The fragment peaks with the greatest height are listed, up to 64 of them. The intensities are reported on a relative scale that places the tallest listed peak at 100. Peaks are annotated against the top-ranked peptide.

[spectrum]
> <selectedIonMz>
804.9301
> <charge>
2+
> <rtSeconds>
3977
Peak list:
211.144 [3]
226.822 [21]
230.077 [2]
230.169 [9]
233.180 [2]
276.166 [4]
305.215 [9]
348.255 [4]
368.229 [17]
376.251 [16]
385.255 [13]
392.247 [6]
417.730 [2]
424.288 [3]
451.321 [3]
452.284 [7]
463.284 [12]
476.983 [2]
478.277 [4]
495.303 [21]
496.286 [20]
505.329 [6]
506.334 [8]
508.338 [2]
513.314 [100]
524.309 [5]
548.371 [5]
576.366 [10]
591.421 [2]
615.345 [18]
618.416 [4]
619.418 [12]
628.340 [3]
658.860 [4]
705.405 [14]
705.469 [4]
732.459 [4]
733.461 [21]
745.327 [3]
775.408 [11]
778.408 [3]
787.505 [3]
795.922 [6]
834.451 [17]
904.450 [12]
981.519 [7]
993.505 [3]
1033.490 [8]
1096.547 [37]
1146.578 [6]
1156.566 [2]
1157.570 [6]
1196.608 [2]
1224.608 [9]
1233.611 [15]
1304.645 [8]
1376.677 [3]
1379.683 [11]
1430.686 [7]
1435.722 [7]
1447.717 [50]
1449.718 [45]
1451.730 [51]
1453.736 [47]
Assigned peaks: 385.255 y3 +PLR | 513.314 y4 +Q | 628.340 y5 +D | 775.408 y6 +F | 904.450 y7 +E | 1033.490 y8 +E | 1146.578 y9 +I | 1233.611 y10 +S | 376.251 b1 +[TMTpro]-A | 463.284 b2 +S | 576.366 b3 +I | 705.405 b4 +E | 834.451 b5 +E | 981.519 b6 +F | 1096.547 b7 +D | 1224.608 b8 +Q | 368.229 y3-NH3 | 495.303 y4-H2O | 496.286 y4-NH3 | 348.255 a1 | 548.371 a3 | 1196.608 a8 | 795.922 prec-H2O^2 | 211.144 int(PL) | 305.215 whole tag
Candidates, best first: {"[TMTpro]-ASIEEFDQPLR": "99%"}
Elemental formula: C65[13C]7H114N16[15N]2O23 | Matched intensity: 48% | From protein: Putative short-chain dehydrogenase/reductase (Bd0506, Q6MQG2) | Organism: Bdellovibrio bacteriovorus | Order not shown by the fragments: P9-R11

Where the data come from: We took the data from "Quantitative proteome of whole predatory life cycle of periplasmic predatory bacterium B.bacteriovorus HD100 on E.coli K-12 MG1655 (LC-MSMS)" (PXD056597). The analysed material came from Bdellovibrio bacteriovorus HD100. Recorded for this sample: strain: HD100 and K-12 MG1655; material: cell pellet; genotype: wild type; medium: Ca/HEPES buffer. Digestion of the proteins employed trypsin. Measurements were performed with Orbitrap Fusion Lumos as the instrument.